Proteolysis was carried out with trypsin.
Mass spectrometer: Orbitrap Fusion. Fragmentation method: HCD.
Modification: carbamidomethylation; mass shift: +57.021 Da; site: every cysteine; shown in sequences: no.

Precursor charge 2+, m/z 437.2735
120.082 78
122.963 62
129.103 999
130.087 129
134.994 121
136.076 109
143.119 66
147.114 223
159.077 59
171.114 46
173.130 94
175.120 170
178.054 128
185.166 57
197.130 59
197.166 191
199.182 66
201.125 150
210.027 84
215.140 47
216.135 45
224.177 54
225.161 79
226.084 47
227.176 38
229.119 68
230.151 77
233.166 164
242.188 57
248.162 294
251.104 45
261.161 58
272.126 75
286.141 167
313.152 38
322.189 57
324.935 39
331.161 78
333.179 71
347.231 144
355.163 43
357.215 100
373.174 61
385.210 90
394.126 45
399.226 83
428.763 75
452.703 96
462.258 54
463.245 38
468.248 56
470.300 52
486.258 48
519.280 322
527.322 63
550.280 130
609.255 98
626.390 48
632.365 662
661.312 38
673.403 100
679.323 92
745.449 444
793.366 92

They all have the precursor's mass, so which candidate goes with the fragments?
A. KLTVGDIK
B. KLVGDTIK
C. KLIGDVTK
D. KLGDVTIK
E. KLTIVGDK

Result: C, KLIGDVTK. Match counts for b and y ions: 4 for A, 4 for B, 10 for C, 4 for D and 4 for E.

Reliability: confident
Peak annotations:
129.103,y1-18
130.087,y1-17
147.114,y1
224.177,b2-18
225.161,b2-17
230.151,y2-18
242.188,b2
248.162,y2
272.126,internal GDV
286.141,internal IGD
347.231,y3
373.174,internal GDVT
385.210,internal IGDV
399.226,internal LIGD
428.763,prec-17^2+
462.258,y4
519.280,y5
527.322,b5
626.390,b6
632.365,y6
745.449,y7